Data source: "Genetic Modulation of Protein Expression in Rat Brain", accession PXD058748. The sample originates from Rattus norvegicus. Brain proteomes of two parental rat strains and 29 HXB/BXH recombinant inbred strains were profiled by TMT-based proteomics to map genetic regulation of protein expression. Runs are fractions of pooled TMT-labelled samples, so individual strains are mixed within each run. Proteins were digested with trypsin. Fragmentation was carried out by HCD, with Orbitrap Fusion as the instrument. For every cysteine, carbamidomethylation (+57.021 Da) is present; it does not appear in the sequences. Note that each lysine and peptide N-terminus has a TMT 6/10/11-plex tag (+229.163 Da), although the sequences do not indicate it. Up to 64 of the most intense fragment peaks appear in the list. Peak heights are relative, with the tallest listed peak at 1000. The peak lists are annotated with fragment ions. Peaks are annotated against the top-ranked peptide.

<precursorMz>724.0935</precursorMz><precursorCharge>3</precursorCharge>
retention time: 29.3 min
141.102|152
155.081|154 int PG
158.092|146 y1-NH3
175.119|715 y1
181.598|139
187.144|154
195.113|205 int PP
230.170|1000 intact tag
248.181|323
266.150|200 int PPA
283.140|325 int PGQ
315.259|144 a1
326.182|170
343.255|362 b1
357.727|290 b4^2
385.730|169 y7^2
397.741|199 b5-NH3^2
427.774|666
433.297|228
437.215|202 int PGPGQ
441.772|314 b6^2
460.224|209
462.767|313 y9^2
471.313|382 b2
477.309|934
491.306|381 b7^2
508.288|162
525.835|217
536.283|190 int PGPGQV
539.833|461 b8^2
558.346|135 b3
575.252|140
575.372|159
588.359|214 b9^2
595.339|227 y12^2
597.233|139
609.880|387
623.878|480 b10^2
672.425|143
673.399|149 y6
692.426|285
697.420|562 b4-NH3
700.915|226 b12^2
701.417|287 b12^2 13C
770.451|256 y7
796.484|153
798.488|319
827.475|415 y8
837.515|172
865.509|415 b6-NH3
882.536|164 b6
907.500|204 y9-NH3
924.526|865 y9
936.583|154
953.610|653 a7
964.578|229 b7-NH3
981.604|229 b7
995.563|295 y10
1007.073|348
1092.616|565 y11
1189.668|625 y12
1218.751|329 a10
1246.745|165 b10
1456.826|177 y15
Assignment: LQSRPAVPPAPGPGQVTLR
Probability: 99%
Formula: C94[13C]4H165N28[15N]O26
Calculated mass: 2169.2585 Da
Error: +0.1 ppm
Share of listed intensity explained: 71%
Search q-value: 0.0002
From protein: Synaptic vesicle membrane protein VAT-1 homolog (Vat1, Q3MIE4)
Location: 75-93
Organism: Rattus norvegicus
Neutral mass: 2169.259 Da
Order not fixed by the main ion series: P5-A6, G14-L18